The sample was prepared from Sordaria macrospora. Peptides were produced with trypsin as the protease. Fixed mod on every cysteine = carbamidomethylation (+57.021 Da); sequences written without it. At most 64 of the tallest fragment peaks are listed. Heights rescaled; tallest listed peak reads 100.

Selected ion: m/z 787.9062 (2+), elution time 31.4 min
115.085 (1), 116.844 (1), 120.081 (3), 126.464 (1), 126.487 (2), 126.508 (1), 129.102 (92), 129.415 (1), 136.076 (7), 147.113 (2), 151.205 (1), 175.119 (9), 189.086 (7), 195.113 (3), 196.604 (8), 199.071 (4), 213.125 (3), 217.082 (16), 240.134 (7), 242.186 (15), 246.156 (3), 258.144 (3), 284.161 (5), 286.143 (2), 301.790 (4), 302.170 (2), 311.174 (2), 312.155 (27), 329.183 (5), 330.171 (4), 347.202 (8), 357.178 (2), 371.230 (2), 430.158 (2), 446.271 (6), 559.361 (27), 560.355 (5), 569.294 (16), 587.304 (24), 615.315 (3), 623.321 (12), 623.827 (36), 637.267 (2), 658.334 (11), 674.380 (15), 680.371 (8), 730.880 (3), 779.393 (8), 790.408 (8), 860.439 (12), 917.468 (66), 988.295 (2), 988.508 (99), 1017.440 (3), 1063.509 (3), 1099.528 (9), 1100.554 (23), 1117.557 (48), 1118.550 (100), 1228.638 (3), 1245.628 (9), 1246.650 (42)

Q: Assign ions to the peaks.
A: y_1 = 175.119; a_2 = 189.086; b_2-H2O = 199.071; b_2 = 217.082; int KE-H2O = 240.134; int IK = 242.186; y_2 = 246.156; int KE = 258.144; a_3 = 302.170; int KEA-H2O = 311.174; b_3-H2O = 312.155; int KEA = 329.183; b_3 = 330.171; y_3 = 347.202; int IKE = 371.230; y_4 = 446.271; y_5 = 559.361; b_5-H2O = 569.294; b_5 = 587.304; y_12++ = 623.321; b_6 = 658.334; y_6 = 674.380; p-NH3++ = 779.393; y_8 = 860.439; y_9 = 917.468; y_10 = 988.508; y_11-H2O = 1099.528; y_11 = 1117.557; y_12-NH3 = 1228.638; y_12 = 1245.628

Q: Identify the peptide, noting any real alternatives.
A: DTIKEAGADDIVTAR
Confidence: very strong

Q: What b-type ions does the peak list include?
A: b2, b3, b5 and b6.

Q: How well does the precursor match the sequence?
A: A theoretical m/z of 787.9047 puts the error at +2.0 ppm.

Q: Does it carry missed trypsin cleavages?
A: 1, located after K4.

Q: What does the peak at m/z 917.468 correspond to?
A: m/z 917.468 is y_9: the last 9 residues (GADDIVTAR), charge 1+.